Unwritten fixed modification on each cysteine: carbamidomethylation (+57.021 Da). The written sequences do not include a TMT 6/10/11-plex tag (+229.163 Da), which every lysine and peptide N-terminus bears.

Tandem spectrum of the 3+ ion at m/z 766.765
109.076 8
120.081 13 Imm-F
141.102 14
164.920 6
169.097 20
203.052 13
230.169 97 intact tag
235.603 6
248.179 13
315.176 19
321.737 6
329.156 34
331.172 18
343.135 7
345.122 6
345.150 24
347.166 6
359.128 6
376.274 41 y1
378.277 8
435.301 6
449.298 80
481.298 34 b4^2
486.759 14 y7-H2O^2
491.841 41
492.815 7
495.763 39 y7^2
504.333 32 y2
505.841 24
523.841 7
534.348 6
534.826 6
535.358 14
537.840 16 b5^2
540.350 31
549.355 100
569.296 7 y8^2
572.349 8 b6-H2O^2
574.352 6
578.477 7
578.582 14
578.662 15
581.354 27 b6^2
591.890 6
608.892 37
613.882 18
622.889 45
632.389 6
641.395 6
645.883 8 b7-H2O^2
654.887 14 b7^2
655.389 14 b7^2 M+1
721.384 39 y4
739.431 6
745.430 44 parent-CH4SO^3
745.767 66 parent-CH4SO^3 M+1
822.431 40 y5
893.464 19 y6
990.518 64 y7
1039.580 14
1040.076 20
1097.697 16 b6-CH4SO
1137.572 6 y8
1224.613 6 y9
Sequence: M(ox)KLNISFPATGCQK
How sure: very strong, 99%
Modified residues: oxidation on M1 | Chemical formula: C93[13C]12H175N22[15N]3O27S2 | Calculated monoisotopic mass: 2297.2844 Da | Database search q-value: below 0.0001 | Precursor neutral mass: 2297.273 Da | Stretches of unproven order: M1-N4, G11-C12

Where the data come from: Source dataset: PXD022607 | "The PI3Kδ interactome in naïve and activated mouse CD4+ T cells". Species of origin: Mus musculus. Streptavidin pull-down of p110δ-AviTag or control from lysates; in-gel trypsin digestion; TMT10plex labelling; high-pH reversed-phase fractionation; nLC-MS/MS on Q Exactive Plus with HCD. Sample conditions: material: CD4+ T cell blasts; extract: streptavidin affinity purification; mixed: p110δ-AviTag vs control pull-down, unstimulated vs TCR-stimulated. Protease used: trypsin. For these measurements the instrument was Q Exactive Plus and fragmentation was done by HCD.